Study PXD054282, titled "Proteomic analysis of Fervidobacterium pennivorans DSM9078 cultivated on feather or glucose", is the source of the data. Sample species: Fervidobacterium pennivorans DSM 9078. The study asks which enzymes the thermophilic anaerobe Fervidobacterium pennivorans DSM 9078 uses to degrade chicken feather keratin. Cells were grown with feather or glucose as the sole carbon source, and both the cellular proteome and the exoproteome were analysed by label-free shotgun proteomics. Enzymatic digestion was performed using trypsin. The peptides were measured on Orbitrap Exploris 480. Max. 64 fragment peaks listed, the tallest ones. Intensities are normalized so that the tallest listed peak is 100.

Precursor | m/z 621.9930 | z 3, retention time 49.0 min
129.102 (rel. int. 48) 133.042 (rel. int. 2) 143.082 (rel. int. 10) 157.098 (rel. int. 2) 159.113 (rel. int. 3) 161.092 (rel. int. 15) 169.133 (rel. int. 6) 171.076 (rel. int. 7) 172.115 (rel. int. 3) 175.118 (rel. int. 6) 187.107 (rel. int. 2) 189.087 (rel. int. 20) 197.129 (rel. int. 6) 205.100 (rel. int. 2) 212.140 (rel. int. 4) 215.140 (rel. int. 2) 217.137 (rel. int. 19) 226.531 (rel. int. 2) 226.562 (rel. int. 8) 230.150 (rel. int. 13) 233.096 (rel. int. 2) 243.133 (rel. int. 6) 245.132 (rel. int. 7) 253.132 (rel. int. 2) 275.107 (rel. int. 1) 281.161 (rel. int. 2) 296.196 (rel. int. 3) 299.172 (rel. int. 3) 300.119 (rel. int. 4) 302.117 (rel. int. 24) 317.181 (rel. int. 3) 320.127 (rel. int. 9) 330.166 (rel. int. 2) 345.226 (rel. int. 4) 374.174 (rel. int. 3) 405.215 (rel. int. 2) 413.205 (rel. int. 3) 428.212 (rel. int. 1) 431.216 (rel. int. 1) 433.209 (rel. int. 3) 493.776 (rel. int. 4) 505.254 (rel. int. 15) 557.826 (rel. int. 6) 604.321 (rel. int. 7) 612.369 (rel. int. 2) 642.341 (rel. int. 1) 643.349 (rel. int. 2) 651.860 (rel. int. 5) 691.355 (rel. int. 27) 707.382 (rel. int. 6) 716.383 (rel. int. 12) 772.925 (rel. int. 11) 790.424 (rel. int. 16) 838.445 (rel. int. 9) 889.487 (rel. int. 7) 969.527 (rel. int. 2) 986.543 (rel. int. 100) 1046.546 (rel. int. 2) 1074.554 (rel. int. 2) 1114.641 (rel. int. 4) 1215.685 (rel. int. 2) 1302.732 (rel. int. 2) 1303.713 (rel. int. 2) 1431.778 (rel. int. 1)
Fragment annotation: 175.118 y1 +R, 345.226 y3 +AV, 505.254 y4 +C(+57.02), 253.132 y4++, 604.321 y5 +V, 691.355 y6 +S, 790.424 y7 +V, 889.487 y8 +V, 986.543 y9 +P, 493.776 y9++, 1114.641 y10 +K, 557.826 y10++, 1215.685 y11 +T, 1302.732 y12 +S, 651.860 y12++, 716.383 y13++ +E, 772.925 y14++ +I, 838.445 y15++ +M, 189.087 b2 +ST, 320.127 b3 +M, 433.209 b4 +I, 1074.554 b10, 969.527 y9-NH3, 643.349 y12-NH3++, 707.382 y13-H2O++, 171.076 b2-H2O, 302.117 b3-H2O, 161.092 a2, 405.215 a4, 159.113 int VS-CO, 169.133 int PV-CO, 187.107 int VS, 197.129 int PV, 205.100 int TM-CO, 212.140 int TK-H2O, 215.140 int IE-CO, 217.137 int MI-CO, 230.150 int TK, 233.096 int TM, 243.133 int IE, 245.132 int MI, 296.196 int PVV, 299.172 int STK-H2O, 317.181 int STK, 330.166 int IES, 374.174 int MIE, 431.216 int IEST, 133.042 immonium C(cam)
Top hit: STMIESTKPVVSVC(+57.02)AVR
Conf.: confident, 99%
PTMs: carbamidomethylation on C14
Chemical formula: C78H138N22O26S2
Monoisotopic mass: 1862.9594 Da
Cleavages seen: 14 of 16
Protein match: GTPase (Ferpe_0985, H9UC52)
Location: 115-131
Peptide ends: one end was not made by the enzyme
Residues whose order the peaks leave open: S1-T2, A15-V16